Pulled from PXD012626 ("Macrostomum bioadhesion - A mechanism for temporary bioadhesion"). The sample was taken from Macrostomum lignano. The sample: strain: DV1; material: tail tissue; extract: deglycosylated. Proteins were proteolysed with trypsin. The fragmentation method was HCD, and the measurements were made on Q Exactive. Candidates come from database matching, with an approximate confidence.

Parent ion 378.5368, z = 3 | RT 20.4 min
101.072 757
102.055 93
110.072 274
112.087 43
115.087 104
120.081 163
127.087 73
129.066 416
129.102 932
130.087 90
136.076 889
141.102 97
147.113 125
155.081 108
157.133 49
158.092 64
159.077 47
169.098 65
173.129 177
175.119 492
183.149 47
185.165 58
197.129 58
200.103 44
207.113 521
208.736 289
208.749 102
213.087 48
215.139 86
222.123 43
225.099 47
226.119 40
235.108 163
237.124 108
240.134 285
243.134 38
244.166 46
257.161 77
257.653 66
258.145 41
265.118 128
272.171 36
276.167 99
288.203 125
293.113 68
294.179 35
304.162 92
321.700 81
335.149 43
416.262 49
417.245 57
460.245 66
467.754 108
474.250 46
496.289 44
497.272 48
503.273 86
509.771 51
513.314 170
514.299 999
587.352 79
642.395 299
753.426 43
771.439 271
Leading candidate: GAAYEKPIER - secure
Calculated monoisotopic mass: 1132.5877 Da | Matched intensity: 61% | Backbone bonds with an ion: 8 of 9 | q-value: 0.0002 | Observed mass: 1132.589 Da | Stretches of unproven order: G1-A2
Ion assignments: 175.12 y1 | 304.16 y2 | 417.25 y3 | 514.30 y4 | 257.65 y4^2 | 642.40 y5 | 321.70 y5^2 | 771.44 y6 | 467.75 y7^2 | 503.27 y8^2 | 129.07 b2 | 200.10 b3 | 158.09 y1-NH3 | 496.29 y4-H2O | 497.27 y4-NH3 | 753.43 y6-H2O | 101.07 a2 | 207.11 int AY-CO | 215.14 int IE-CO | 235.11 int AY | 240.13 int EK-H2O | 243.13 int IE | 258.15 int EK | 265.12 int YE-CO | 293.11 int YE | 102.06 imm(E) | 112.09 imm(R-NH3) | 136.08 imm(Y)